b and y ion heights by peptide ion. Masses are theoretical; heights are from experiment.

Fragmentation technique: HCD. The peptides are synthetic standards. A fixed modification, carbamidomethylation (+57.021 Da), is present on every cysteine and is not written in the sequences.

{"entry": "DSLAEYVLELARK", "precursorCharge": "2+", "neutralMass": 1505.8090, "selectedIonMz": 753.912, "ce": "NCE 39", "peaks": [[147.113,5,"y(1)"],[203.066,45,"b(2)"],[303.214,11,"y(2)"],[316.150,72,"b(3)"],[374.251,16,"y(3)"],[387.187,36,"b(4)"],[487.335,40,"y(4)"],[496.300,5,"y(8)++"],[516.230,12,"b(5)"],[596.340,4,"y(10)++"],[616.378,45,"y(5)"],[679.293,8,"b(6)"],[729.462,100,"y(6)"],[828.530,81,"y(7)"],[991.594,81,"y(8)"],[1120.636,68,"y(9)"],[1191.673,68,"y(10)"]]}

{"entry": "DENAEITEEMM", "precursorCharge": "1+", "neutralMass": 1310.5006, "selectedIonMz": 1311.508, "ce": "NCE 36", "peaks": [[150.058,10,"y(1)"],[245.077,45,"b(2)"],[281.099,9,"y(2)"],[359.120,80,"b(3)"],[410.141,3,"y(3)"],[430.157,100,"b(4)"],[559.199,87,"b(5)"],[672.284,16,"b(6)"],[773.331,9,"b(7)"],[902.374,5,"b(8)"],[1031.416,3,"b(9)"],[1162.457,1,"b(10)"]]}

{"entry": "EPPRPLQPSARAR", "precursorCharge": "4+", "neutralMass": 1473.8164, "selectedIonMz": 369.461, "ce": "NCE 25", "peaks": [[175.119,2,"y(1)"],[219.798,2,"y(6)+++"],[329.193,42,"y(6)++"],[332.530,2,"y(9)+++"],[384.563,26,"y(10)+++"],[393.222,8,"y(7)++"],[416.914,100,"y(11)+++"],[449.265,2,"y(12)+++"],[449.764,2,"y(8)++"],[498.291,14,"y(9)++"],[657.379,2,"y(6)"],[673.394,2,"y(12)++"]]}

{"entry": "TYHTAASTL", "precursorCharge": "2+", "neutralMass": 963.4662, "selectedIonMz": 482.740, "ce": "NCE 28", "peaks": [[132.102,100,"y(1)"],[233.150,60,"y(2)"],[265.118,6,"b(2)"],[320.182,4,"y(3)"],[323.153,3,"b(6)++"],[366.669,2,"b(7)++"],[402.177,32,"b(3)"],[417.193,2,"b(8)++"],[503.225,21,"b(4)"],[574.262,28,"b(5)"],[645.299,70,"b(6)"],[700.362,2,"y(7)"],[732.331,31,"b(7)"],[833.379,12,"b(8)"]]}

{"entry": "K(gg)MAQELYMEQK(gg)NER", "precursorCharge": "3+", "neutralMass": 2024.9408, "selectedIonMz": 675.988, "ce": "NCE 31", "peaks": [[175.119,21,"y(1)"],[304.162,14,"y(2)"],[351.666,5,"b(5)++"],[374.186,13,"b(2)"],[394.704,5,"y(5)++"],[408.208,6,"b(6)++"],[418.204,39,"y(3)"],[445.223,14,"b(3)"],[459.225,6,"y(6)++"],[489.739,6,"b(7)++"],[524.746,22,"y(7)++"],[573.281,16,"b(4)"],[606.277,14,"y(8)++"],[660.342,53,"y(4)"],[702.324,61,"b(5)"],[788.401,73,"y(5)"],[815.408,78,"b(6)"],[826.888,8,"y(12)++"],[917.444,100,"y(6)"],[978.471,45,"b(7)"],[1048.484,80,"y(7)"],[1109.512,6,"b(8)"],[1211.547,43,"y(8)"],[1238.554,7,"b(9)"]]}

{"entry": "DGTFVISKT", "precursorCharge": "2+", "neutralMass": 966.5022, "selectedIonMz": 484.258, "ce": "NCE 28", "peaks": [[120.066,26,"y(1)"],[173.056,16,"b(2)"],[248.160,30,"y(2)"],[274.103,55,"b(3)"],[335.193,65,"y(3)"],[347.710,9,"y(6)++"],[398.234,6,"y(7)++"],[421.172,20,"b(4)"],[424.729,4,"b(8)++"],[448.277,100,"y(4)"],[520.240,26,"b(5)"],[547.345,96,"y(5)"],[633.324,5,"b(6)"],[694.413,69,"y(6)"],[720.356,4,"b(7)"],[795.461,10,"y(7)"],[852.483,1,"y(8)"]]}

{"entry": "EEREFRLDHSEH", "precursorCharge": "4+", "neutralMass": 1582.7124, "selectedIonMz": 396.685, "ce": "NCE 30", "peaks": [[156.077,91,"y(1)"],[255.109,21,"y(4)++"],[285.119,9,"y(2)"],[298.479,2,"y(7)+++"],[312.622,2,"y(5)++"],[347.502,50,"y(8)+++"],[369.164,5,"y(6)++"],[372.151,49,"y(3)"],[390.516,4,"y(9)+++"],[404.863,13,"b(9)+++"],[415.194,20,"b(3)"],[424.206,6,"b(6)++"],[433.874,3,"b(10)+++"],[442.550,6,"y(10)+++"],[447.215,2,"y(7)++"],[476.888,7,"b(11)+++"],[480.749,4,"b(7)++"],[485.564,15,"y(11)+++"],[509.210,5,"y(4)"],[520.749,5,"y(8)++"],[538.262,100,"b(8)++"],[544.236,19,"b(4)"],[606.791,6,"b(9)++"],[650.307,5,"b(10)++"]]}

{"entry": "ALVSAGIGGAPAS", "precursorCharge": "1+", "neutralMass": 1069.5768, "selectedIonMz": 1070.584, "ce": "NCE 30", "peaks": [[185.128,10,"b(2)"],[274.140,100,"y(3)"],[284.197,9,"b(3)"],[345.177,11,"y(4)"],[371.229,9,"b(4)"],[442.266,11,"b(5)"],[459.220,7,"y(6)"],[499.287,61,"b(6)"],[572.304,6,"y(7)"],[612.372,25,"b(7)"],[629.325,8,"y(8)"],[669.393,6,"b(8)"],[700.362,4,"y(9)"],[726.414,23,"b(9)"],[797.452,22,"b(10)"]]}

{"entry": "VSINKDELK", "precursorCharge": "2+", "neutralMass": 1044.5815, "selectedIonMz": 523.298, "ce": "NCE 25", "peaks": [[147.113,23,"y(1)"],[187.108,18,"b(2)"],[260.197,48,"y(2)"],[373.706,4,"y(6)++"],[389.239,14,"y(3)"],[414.235,4,"b(4)"],[430.248,49,"y(7)++"],[473.764,100,"y(8)++"],[504.266,8,"y(4)"],[542.330,2,"b(5)"],[632.361,12,"y(5)"],[657.357,15,"b(6)"],[746.404,40,"y(6)"],[786.399,43,"b(7)"],[859.488,27,"y(7)"],[899.483,19,"b(8)"],[946.520,16,"y(8)"]]}